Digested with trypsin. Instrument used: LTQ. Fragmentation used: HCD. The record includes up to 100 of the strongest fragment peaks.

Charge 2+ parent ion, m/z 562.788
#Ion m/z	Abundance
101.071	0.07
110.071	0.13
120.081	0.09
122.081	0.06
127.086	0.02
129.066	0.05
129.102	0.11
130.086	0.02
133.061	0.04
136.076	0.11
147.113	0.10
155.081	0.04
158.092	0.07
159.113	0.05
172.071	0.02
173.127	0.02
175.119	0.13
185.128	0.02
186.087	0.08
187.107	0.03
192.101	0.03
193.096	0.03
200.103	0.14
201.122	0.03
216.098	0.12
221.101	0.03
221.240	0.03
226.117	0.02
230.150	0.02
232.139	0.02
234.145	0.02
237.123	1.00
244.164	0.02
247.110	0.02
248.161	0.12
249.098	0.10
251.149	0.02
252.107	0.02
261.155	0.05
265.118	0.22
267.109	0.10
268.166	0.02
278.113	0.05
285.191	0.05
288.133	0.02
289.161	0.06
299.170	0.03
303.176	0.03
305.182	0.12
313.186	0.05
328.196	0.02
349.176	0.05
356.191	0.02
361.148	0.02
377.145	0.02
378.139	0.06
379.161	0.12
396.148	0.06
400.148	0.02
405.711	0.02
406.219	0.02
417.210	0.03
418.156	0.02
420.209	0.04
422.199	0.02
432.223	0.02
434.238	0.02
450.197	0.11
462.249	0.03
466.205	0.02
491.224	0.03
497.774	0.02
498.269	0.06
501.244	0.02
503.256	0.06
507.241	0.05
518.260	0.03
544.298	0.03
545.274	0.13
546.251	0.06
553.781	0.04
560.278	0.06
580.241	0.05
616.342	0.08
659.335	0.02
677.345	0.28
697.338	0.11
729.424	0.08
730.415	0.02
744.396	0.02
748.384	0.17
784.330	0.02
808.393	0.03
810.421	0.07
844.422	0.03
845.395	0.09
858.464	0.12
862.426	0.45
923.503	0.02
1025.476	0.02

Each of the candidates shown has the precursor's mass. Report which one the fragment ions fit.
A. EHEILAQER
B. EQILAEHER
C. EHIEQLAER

A = EHEILAQER. The b and y ions that match come to 9 for A, 3 for B and 5 for C.

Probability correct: 99%
Identified fragments: 175.119 y1+, 432.223 y3+, 503.256 y4+, 616.342 y5+, 729.424 y6+, 858.464 y7+, 498.269 y8++, 267.109 b2+, 396.148 b3+, 158.092 y1-NH3+, 249.098 b2-H2O+, 378.139 b3-H2O+, 491.224 b4-H2O+, 553.781 prec-H2O++, 101.071 imm. Q, 110.071 imm. H